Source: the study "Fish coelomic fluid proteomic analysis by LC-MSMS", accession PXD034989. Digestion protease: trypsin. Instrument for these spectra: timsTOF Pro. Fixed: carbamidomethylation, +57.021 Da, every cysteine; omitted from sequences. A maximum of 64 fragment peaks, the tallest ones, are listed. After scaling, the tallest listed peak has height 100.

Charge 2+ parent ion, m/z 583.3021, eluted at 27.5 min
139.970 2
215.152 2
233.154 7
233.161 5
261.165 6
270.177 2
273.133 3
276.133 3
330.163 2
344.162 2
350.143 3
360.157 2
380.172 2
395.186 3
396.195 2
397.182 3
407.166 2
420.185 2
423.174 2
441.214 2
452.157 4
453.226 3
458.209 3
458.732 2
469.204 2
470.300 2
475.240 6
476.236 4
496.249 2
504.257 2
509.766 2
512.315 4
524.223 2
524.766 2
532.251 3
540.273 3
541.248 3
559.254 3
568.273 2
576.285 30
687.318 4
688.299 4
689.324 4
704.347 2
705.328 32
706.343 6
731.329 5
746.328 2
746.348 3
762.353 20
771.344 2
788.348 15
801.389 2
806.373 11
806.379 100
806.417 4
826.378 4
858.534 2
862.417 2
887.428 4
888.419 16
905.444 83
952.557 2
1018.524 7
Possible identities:
#1 FLVTETHYR 99%
Intensity explained: 67%
Backbone bonds with an ion: 7 of 8
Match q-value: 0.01
Order not fixed by the main ion series: H7-Y8
What each peak is: 475.24 y3, 576.29 y4, 705.33 y5, 806.38 y6, 905.44 y7, 453.23 y7^2+, 1018.52 y8, 509.77 y8^2+, 261.17 b2, 496.25 b8^2+, 458.21 y3-NH3, 559.25 y4-NH3, 687.32 y5-H2O, 688.30 y5-NH3, 344.16 y5-H2O^2+, 395.19 y6-NH3^2+, 887.43 y7-H2O, 888.42 y7-NH3, 233.16 a2, 330.16 internal VTE, 469.20 internal TETH